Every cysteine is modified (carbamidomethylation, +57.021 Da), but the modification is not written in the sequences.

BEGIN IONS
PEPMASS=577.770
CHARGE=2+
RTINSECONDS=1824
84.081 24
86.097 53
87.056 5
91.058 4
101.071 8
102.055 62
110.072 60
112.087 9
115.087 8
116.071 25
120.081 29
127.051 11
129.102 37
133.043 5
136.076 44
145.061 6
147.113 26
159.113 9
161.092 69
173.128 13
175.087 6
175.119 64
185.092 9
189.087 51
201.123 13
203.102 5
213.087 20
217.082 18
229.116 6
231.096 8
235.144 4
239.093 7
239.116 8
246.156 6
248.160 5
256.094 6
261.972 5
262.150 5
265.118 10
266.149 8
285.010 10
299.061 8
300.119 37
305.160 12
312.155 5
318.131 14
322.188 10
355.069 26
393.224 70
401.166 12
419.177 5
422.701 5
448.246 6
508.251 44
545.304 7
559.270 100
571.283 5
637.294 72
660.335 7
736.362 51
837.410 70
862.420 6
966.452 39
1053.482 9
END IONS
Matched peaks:
| m/z | ion |
|---|---|
| 175.119 | y1 |
| 322.188 | y2 |
| 393.224 | y3 |
| 508.251 | y4 |
| 637.294 | y5 |
| 736.362 | y6 |
| 837.410 | y7 |
| 966.452 | y8 |
| 1053.482 | y9 |
| 189.087 | b2 |
| 318.131 | b3 |
| 419.177 | b4 |
| 305.160 | y2-NH3 |
| 300.119 | b3-H2O |
| 401.166 | b4-H2O |
| 161.092 | a2 |
| 173.128 | TV-CO internal |
| 201.123 | TV internal |
| 203.102 | ET-CO internal |
| 213.087 | ET-H2O internal |
| 217.082 | SE internal |
| 231.096 | ET internal |
| 102.055 | imm(E) |
| 112.087 | imm(R-NH3) |
| 120.081 | imm(F) |
Peptide: TSETVEDAFR - 99%
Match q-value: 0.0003

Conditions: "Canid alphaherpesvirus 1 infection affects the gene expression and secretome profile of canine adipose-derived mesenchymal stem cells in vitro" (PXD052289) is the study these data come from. The sample was prepared from Canis lupus familiaris. Sample details: material: secretome (conditioned medium) of adipose-derived mesenchymal stem cells; medium: DMEM low glucose. Enzymatic digestion was performed using trypsin. These spectra were measured on Q Exactive Plus.